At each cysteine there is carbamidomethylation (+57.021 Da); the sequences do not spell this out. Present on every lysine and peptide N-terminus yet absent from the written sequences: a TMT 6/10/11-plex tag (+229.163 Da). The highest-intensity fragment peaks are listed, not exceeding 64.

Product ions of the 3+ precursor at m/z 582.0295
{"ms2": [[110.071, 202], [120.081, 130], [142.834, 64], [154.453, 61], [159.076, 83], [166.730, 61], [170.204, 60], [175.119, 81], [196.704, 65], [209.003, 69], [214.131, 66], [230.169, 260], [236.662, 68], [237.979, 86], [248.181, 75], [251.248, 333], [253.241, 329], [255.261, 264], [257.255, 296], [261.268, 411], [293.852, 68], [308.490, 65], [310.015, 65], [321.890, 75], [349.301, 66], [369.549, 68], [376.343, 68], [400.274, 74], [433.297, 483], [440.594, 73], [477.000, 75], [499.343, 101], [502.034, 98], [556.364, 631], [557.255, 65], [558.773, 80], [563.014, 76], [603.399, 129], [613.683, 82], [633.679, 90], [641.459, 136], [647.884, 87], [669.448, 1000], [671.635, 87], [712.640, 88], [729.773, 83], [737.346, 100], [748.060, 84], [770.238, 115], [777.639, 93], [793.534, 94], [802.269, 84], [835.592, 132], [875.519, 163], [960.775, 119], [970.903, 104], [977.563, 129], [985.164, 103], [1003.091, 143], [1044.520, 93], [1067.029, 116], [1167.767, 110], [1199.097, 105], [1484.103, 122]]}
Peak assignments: 230.169: intact tag, 400.274: b2, 433.297: y2, 499.343: b3, 556.364: b4, 603.399: y4, 669.448: b5, 875.519: y8
Best hit: GLVGLVTGGASGLGK
Posterior probability: 99%
Could also be: n/a
PTMs: only the fixed ones; Calculated mass: 1743.0660 Da; Precursor mass error: +0.4 ppm; Bonds covered: 7 of 14; Measured neutral mass: 1743.067 Da; Residues the ladder does not order: G1-L2, V6-T7, G8-S11, G12-L13, G14-K15

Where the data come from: Source species: Mytilus galloprovincialis. Sample details: run type: fraction series; material: gills; mixed conditions: control, solvent control (acetone) and TDCPP 10 µg/L at 7 and 28 days; extract: high pH reversed-phase peptide fraction; fraction: fraction 8. Proteins were proteolysed with trypsin. Mass spectrometer used: LTQ Orbitrap Elite.